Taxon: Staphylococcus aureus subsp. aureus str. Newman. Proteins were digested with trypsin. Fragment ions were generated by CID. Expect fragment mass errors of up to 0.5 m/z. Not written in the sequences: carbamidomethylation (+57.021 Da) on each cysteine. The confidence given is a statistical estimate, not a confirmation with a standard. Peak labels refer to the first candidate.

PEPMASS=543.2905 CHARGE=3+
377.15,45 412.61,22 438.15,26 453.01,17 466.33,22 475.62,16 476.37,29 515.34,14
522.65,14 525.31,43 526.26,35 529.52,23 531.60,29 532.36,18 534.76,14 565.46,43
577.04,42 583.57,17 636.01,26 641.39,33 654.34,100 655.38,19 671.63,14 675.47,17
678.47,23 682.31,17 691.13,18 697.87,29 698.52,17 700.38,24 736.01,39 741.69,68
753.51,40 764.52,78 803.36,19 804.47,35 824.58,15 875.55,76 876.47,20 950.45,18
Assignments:
ion	m/z
y4	476.37
y6	675.47
y7	804.47
y8	875.55
b6	654.34
b7	753.51
b7++	377.15
b8	824.58
b11++	577.04
b13++	691.13
b14++	741.69
b6 13C	655.38
y8 13C	876.47
Proposed peptide: (+26)-TDLINAVAEQADLTK
Reliability: outside chance, 30%
Alternative assignments: none close